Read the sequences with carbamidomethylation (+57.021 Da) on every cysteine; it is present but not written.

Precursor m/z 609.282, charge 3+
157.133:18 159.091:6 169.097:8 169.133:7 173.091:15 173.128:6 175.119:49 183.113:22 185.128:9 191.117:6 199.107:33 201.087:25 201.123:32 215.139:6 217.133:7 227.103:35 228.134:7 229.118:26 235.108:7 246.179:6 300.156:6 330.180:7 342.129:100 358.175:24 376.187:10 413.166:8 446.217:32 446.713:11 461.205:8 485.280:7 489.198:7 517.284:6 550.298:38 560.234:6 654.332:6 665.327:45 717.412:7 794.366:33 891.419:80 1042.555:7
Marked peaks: y1+ +R = 175.119 | y4+ +FLD = 550.298 | y5+ +D = 665.327 | y6+ +E = 794.366 | y7+ +P = 891.419 | y7++ = 446.217 | b2+ +EV = 229.118 | b3+ +F = 376.187 | b3-H2O+ = 358.175 | a2+ = 201.123 | int(AP) = 169.097 | int(PE-CO) = 199.107 | int(PE) = 227.103 | int(PED) = 342.129 | int(APED) = 413.166 | int(PEDF) = 489.198
Ranked matches: {"EVFAPEDFPEDFLDR": "99%"}
Formula: C84H116N18O28
Calculated monoisotopic mass: 1824.8206 Da
Explained intensity: 72%
Cleavages seen: 7 of 14
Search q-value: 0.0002
Protein: Esterase, putative (SPO0733, Q5LVG9)
Residues: 207-221
Neutral mass: 1824.824 Da
Order taken from the database: E1-V2, A4-F8, F12-D14

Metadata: The study covers Alteromonas macleodii and Ruegeria pomeroyi DSS-3. Recorded for this sample: strain: DSS-3; material: cells; medium: acetate. Proteolysis was carried out with trypsin. Note that the instrument was Orbitrap Fusion.